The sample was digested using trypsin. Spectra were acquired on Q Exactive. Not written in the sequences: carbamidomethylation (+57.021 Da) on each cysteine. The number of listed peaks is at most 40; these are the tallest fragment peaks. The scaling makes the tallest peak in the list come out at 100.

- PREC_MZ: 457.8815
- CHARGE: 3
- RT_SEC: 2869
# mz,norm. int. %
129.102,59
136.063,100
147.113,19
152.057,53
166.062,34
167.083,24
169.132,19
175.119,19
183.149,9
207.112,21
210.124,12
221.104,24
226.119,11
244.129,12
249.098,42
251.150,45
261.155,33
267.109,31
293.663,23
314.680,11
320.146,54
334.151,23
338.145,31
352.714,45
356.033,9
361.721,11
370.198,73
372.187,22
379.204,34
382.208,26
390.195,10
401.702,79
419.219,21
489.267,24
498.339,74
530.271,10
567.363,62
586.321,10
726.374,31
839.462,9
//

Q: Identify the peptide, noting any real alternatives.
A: {"EHAPLAS(ph)PVENK": "almost certain, 99%"}

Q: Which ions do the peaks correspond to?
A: 147.113 y1; 261.155 y2; 390.195 y3; 489.267 y4; 586.321 y5; 293.663 y5^2+; 267.109 b2; 338.145 b3; 129.102 y1-H2O; 244.129 y2-NH3; 372.187 y3-H2O; 726.374 y7-H3PO4; 839.462 y8-H3PO4; 249.098 b2-H2O; 530.271 b5-H2O